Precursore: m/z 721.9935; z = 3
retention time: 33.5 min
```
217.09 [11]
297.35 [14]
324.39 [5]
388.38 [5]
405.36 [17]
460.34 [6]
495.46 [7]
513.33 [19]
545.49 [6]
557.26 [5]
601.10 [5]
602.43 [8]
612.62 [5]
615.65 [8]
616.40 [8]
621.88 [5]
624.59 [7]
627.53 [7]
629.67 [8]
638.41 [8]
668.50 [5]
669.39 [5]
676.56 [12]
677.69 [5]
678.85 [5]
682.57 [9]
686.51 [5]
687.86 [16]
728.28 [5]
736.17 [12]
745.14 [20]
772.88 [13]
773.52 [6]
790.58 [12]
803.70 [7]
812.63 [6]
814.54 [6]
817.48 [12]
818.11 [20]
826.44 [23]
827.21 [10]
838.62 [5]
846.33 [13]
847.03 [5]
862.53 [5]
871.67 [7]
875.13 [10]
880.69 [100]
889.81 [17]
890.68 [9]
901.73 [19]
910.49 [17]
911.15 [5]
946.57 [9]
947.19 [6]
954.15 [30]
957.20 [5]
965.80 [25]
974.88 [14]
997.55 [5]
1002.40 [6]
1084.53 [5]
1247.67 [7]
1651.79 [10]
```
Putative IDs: {"C[Carbamidomethyl]PFPSRPDNGFVNYPAKPT": 0.99}
Molecular formula: C98H142N26O28S; Error: -28.7 ppm; Backbone bonds with an ion: 10 of 18; From protein: Beta-2-glycoprotein 1 (APOH, P02749); Residues: 205-223; Taxon: Homo sapiens; Observed mass: 2162.959 Da; Cleavage: one end was not made by the enzyme; Order taken from the database: C1-P2, P4-F11
Ion assignments: 880.69 y16++, 954.15 y17++, 965.80 b17-H2O++, 826.44 b14++, 745.14 b13++, 513.33 y5, 901.73 b16-H2O++, 910.49 b16++, 405.36 b3, 889.81 y8, 687.86 b12++, 974.88 b17++, 676.56 y6, 736.17 b13-H2O++, 790.58 y7, 817.48 b14-H2O++, 217.09 y2, 875.13 b15++, 1651.79 b14, 682.57 b18+++, 890.68 y8 13C, 638.41 b11++, 629.67 b11-H2O++, 495.46 y5-H2O, 814.54 a7, 773.52 y7-NH3, 677.69 y6 13C

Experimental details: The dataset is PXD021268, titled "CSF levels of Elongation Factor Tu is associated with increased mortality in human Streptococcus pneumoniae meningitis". The sample analysed here came from Homo sapiens. Experimental condition: material: cerebrospinal fluid; clinical group: pneumococcal meningitis; time: hospital admission, before antibiotics. enzyme=trypsin. Tandem mass spectra were obtained on LTQ Orbitrap by means of CID fragmentation. Expect fragment mass errors of up to 0.5 m/z.